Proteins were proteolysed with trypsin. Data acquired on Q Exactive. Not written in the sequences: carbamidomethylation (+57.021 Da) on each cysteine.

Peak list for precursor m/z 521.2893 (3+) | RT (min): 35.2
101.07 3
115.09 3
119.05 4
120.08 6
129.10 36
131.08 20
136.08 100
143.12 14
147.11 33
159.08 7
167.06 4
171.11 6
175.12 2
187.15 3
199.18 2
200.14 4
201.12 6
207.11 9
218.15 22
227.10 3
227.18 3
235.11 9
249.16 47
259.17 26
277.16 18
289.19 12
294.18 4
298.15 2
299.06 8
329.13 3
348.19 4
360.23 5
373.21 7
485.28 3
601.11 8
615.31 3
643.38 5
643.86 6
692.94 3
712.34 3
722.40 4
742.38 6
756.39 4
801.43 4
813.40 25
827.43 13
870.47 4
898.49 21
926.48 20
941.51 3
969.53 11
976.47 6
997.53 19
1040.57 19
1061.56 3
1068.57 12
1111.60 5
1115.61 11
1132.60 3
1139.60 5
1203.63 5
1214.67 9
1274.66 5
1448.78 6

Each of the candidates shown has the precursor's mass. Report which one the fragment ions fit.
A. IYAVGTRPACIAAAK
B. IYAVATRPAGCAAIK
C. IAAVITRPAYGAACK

IYAVGTRPACIAAAK, choice A. Matched fragment ions of the b and y series: 10 for A, 6 for B and 2 for C.

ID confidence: near certain
Marked peaks:
147.11: y1
218.15: y2
289.19: y3
360.23: y4
801.43: y8
1115.61: y11
1214.67: y12
1448.78: y14
277.16: b2
348.19: b3
129.10: y1-H2O
200.14: y2-H2O
201.12: y2-NH3
1040.57: y10-H2O
249.16: a2
131.08: GT-CO internal
143.12: AV-CO internal
159.08: GT internal
171.11: AV internal
207.11: YA-CO internal
235.11: YA internal
329.13: PAC internal
136.08: Imm-Y